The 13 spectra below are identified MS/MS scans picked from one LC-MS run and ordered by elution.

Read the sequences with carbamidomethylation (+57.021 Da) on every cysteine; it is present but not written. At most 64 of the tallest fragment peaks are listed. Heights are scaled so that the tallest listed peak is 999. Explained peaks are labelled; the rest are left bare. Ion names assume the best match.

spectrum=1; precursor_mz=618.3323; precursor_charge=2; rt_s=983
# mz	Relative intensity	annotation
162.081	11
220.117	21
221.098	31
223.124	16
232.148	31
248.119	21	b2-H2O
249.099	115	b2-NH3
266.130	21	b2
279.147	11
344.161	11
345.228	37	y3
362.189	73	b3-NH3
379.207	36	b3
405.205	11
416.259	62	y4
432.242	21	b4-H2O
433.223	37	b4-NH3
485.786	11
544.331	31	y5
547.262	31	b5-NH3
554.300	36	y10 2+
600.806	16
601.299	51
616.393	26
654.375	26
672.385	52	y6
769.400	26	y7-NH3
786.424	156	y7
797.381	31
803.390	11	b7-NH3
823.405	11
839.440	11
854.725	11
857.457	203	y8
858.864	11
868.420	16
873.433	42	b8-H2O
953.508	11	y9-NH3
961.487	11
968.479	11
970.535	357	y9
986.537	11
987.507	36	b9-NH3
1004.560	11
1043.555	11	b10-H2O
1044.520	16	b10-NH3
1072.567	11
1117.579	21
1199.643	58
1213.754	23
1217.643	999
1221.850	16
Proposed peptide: QHLANQQALGR
Estimated probability: 99%
Alternatives: none found
Chemical formula: C51H86N20O16
Calculated monoisotopic mass: 1234.6531 Da
From protein: Laminin subunit beta-2 (Lamb2, Q61292)
Protein's organism: Mus musculus
Precursor neutral mass: 1234.650 Da

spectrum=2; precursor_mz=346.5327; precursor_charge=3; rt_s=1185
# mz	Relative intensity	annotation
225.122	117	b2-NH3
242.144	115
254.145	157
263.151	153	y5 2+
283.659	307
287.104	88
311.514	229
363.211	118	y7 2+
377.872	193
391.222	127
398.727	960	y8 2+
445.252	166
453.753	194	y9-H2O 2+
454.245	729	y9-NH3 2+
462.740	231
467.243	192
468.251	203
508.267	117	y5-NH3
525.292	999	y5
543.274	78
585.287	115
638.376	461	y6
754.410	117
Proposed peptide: IQASLGGHVR
Estimated probability: 90%
Alternatives: none found
Chemical formula: C44H76N16O13
Calculated monoisotopic mass: 1036.5778 Da
From protein: Long-chain-fatty-acid--CoA ligase 6 (Acsl6, Q91WC3)
Protein's organism: Mus musculus
Precursor neutral mass: 1036.576 Da

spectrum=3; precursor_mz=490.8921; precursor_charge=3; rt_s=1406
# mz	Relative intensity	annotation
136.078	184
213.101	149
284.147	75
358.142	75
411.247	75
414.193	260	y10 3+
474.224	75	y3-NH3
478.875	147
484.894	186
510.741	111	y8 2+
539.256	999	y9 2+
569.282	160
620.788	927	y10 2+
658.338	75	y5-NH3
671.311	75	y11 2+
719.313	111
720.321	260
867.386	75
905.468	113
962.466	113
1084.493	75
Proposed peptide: ETYGDTEAICRR
Estimated probability: 90%
Alternatives: none found
Chemical formula: C59H95N19O23S
Calculated monoisotopic mass: 1469.6569 Da
From protein: Plasma membrane calcium-transporting ATPase 2 (Atp2b2, Q9R0K7)
Protein's organism: Mus musculus
Precursor neutral mass: 1469.654 Da

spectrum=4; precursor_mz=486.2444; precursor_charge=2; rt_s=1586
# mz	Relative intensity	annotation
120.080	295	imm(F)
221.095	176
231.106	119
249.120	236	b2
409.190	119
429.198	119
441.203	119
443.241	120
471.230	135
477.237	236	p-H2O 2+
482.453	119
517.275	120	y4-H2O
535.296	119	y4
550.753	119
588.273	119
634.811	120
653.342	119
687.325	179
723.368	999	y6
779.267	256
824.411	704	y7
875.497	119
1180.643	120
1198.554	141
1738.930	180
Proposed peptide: FTSTTTWK
Estimated probability: 90%
Alternatives: none found
Chemical formula: C45H66N10O14
Calculated monoisotopic mass: 970.4760 Da
From protein: Insulin-like growth factor 1 receptor (Igf1r, Q60751)
Protein's organism: Mus musculus
Precursor neutral mass: 970.474 Da

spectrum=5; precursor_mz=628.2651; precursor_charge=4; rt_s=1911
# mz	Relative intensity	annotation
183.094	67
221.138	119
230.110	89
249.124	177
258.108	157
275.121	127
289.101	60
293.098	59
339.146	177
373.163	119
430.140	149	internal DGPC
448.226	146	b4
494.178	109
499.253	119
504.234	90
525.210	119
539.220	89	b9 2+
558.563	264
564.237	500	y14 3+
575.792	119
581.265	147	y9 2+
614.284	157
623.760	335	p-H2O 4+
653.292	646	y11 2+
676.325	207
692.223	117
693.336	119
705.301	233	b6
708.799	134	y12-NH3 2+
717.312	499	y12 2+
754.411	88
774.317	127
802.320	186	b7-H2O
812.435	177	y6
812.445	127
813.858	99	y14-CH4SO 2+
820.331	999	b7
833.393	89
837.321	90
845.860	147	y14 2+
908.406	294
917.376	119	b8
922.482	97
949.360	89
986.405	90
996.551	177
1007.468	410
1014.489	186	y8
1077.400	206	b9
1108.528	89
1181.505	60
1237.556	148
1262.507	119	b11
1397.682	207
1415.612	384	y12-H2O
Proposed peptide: KFDGPCDPCQGSM[Oxidation]SDLNHICR
Estimated probability: 99%
Alternatives: none found
Chemical formula: C100H156N32O36S4
Calculated monoisotopic mass: 2509.0243 Da
From protein: Agrin (Agrn, A2ASQ1)
Protein's organism: Mus musculus
Precursor neutral mass: 2509.031 Da

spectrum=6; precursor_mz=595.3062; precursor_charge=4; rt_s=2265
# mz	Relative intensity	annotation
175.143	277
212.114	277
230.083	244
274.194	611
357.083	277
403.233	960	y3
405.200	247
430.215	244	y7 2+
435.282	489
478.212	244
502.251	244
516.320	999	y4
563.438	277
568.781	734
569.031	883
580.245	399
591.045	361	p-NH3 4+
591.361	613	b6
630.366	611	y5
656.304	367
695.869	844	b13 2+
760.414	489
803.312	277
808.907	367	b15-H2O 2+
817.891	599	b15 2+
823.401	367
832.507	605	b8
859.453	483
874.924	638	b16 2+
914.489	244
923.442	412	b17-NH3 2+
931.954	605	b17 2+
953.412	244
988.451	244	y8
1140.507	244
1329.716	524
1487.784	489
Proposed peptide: LAHLGVQIKGEDEEDNNLEVR
Estimated probability: 90%
Alternatives: none found
Chemical formula: C100H164N30O37
Calculated monoisotopic mass: 2377.1874 Da
From protein: Dolichyl-diphosphooligosaccharide--protein glycosyltransferase subunit 1 (Rpn1, Q91YQ5)
Protein's organism: Mus musculus
Precursor neutral mass: 2377.196 Da

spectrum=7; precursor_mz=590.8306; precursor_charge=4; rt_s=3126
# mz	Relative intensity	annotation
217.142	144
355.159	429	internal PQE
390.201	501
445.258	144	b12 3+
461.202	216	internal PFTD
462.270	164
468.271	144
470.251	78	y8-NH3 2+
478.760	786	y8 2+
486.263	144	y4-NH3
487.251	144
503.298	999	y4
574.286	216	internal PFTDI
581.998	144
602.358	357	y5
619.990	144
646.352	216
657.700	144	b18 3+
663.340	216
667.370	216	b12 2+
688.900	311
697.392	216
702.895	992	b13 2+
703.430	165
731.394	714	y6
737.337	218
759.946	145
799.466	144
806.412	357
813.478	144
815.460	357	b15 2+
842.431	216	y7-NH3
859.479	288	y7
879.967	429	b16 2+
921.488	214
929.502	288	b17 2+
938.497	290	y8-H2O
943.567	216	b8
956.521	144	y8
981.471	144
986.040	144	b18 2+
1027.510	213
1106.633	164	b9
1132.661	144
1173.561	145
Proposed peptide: KKIPFTDIYIGGAPQEVLQSR
Estimated probability: 90%
Alternatives: none found
Chemical formula: C108H174N28O31
Calculated monoisotopic mass: 2359.2900 Da
From protein: Laminin subunit alpha-4 (Lama4, P97927)
Protein's organism: Mus musculus
Precursor neutral mass: 2359.293 Da

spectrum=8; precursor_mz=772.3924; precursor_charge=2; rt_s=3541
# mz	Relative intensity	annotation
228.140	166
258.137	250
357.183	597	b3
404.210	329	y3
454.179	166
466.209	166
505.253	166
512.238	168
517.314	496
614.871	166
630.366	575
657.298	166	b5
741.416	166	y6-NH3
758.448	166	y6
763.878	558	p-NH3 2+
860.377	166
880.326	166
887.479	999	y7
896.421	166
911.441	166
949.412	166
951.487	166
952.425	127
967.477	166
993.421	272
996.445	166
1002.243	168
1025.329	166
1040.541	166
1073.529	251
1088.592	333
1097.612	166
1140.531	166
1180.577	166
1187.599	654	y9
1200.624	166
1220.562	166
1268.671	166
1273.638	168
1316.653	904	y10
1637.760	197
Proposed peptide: NLENWEQILQEK
Estimated probability: 90%
Alternatives: none found
Chemical formula: C68H106N18O23
Calculated monoisotopic mass: 1542.7678 Da
From protein: DmX-like protein 2 (Dmxl2, Q8BPN8)
Protein's organism: Mus musculus
Precursor neutral mass: 1542.770 Da

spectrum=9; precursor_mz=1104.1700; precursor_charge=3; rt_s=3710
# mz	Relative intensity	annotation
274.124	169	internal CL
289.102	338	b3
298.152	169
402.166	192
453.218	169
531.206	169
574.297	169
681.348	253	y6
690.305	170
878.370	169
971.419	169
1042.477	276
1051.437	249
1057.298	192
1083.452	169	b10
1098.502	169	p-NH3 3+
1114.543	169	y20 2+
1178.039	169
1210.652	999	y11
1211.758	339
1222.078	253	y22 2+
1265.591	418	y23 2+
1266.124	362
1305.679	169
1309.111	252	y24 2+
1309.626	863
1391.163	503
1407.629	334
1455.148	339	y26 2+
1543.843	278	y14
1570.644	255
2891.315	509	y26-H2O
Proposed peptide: AGCLEYSSSQSQDCGHSFVPAFITSSVFNK
Estimated probability: 90%
Alternatives: none found
Chemical formula: C143H212N38O49S2
Calculated monoisotopic mass: 3309.4707 Da
From protein: Somatomedin-B and thrombospondin type-1 domain-containing protein (Sbspon, Q3UPR9)
Protein's organism: Mus musculus
Precursor neutral mass: 3309.488 Da

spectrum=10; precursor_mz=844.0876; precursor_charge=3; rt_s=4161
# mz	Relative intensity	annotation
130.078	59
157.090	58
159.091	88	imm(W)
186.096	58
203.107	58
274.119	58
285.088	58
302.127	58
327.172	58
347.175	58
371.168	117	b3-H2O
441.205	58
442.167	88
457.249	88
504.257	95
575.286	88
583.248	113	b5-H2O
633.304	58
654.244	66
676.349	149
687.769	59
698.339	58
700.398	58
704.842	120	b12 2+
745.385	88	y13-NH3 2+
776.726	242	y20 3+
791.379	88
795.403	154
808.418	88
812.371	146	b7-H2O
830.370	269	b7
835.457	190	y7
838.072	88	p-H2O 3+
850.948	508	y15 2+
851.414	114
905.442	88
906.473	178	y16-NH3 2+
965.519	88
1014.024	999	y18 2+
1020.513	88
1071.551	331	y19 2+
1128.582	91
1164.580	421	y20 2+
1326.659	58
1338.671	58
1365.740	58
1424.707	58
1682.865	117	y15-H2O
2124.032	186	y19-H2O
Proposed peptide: TTWDPTQPPRDLTDAFLAEVEK
Estimated probability: 90%
Alternatives: none found
Chemical formula: C113H172N28O38
Calculated monoisotopic mass: 2529.2387 Da
From protein: Cytochrome P450 (Cyp2d22, Q9JKY7)
Protein's organism: Mus musculus
Precursor neutral mass: 2529.241 Da

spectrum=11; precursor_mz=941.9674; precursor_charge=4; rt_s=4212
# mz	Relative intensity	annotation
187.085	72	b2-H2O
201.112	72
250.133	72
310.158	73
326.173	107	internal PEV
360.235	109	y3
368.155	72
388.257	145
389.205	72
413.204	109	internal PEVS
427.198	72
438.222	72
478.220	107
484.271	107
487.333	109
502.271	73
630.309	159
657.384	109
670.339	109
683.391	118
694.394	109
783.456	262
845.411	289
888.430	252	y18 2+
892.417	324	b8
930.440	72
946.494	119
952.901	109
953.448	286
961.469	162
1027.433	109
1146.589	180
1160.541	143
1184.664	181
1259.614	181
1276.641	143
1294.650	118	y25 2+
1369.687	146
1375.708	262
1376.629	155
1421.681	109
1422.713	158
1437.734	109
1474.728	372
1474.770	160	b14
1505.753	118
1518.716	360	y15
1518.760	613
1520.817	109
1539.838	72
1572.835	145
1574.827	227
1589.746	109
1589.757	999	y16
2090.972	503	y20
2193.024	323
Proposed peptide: GFPEVSFQPTSVVVVTWESVAPYGGPSSSPAEEGKR
Estimated probability: 90%
Alternatives: none found
Chemical formula: C170H254N42O55
Calculated monoisotopic mass: 3763.8370 Da
From protein: Nidogen-1 (Nid1, P10493)
Protein's organism: Mus musculus
Precursor neutral mass: 3763.840 Da

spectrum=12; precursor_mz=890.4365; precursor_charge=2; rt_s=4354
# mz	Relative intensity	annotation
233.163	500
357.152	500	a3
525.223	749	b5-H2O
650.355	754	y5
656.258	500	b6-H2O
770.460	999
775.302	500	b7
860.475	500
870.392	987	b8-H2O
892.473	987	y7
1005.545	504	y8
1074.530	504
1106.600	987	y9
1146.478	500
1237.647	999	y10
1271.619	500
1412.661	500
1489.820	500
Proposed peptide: [Gln->pyro-Glu]-QCIGTMTIEIDFLQK
Estimated probability: 90%
Alternatives: none found
Chemical formula: C78H126N18O25S2
Calculated monoisotopic mass: 1778.8583 Da
From protein: Vesicle-fusing ATPase (Nsf, P46460)
Protein's organism: Mus musculus
Precursor neutral mass: 1778.858 Da

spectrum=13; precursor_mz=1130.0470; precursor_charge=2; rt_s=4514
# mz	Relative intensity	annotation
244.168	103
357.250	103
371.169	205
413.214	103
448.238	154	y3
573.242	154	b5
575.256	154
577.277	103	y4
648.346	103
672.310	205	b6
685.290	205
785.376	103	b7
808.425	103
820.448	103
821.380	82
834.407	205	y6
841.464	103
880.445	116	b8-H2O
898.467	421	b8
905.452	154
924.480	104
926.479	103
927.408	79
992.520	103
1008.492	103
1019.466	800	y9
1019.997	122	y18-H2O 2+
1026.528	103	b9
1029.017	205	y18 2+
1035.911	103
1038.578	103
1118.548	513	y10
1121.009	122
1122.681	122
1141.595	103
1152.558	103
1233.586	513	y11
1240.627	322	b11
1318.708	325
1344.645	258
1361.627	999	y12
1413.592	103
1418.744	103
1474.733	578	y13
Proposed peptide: SDPLCVLLQDVGGAWAELCR
Estimated probability: 99%
Alternatives: none found
Chemical formula: C97H155N27O31S2
Calculated monoisotopic mass: 2258.0824 Da
From protein: Copine-1 (Cpne1, Q8C166)
Protein's organism: Mus musculus
Precursor neutral mass: 2258.079 Da

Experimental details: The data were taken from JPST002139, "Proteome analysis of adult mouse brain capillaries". Organism of origin: Mus musculus. Brain capillary fractions isolated from single mouse brains and whole brain lysates; trypsin digestion with phase transfer surfactant; nanoLC on TripleTOF, information-dependent acquisition (IDA) and DIA/SWATH for quantification. Digestion enzyme: trypsin. Which instrument? TripleTOF 5600.